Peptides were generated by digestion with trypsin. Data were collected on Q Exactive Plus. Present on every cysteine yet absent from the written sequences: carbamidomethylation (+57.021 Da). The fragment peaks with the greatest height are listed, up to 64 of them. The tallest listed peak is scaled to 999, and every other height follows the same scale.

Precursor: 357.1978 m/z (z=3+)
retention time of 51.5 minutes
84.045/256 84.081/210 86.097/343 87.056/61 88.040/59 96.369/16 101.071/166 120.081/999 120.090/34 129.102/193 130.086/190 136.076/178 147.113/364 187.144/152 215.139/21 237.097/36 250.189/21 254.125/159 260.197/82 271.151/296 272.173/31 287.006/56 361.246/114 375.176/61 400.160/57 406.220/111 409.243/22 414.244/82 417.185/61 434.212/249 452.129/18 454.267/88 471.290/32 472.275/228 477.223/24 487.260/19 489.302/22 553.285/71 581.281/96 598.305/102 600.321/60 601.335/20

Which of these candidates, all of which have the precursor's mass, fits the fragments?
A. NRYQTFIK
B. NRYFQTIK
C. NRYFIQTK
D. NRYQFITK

B = NRYFQTIK. b and y ions matched: 4 for A, 7 for B, 5 for C and 4 for D.

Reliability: 0.99
Interpreted peaks: Imm-F (120.081) | y1 (147.113) | Imm-L/I (86.097) | b2 (271.151) | Imm-Q-NH3 (84.045) | b3 (434.212) | y4-NH3 (472.275) | Imm-K-NH3 (84.081) | y1-H2O (129.102) | y1-NH3 (130.086) | Imm-Y (136.076) | Imm-Q (101.071) | b2-NH3 (254.125) | TI-CO internal (187.144) | y3 (361.246) | a3 (406.220) | b4 (581.281) | y2 (260.197) | a4 (553.285) | b3-NH3 (417.185) | a1 (87.056) | y4-H2O (471.290) | y4 (489.302) | TI internal (215.139)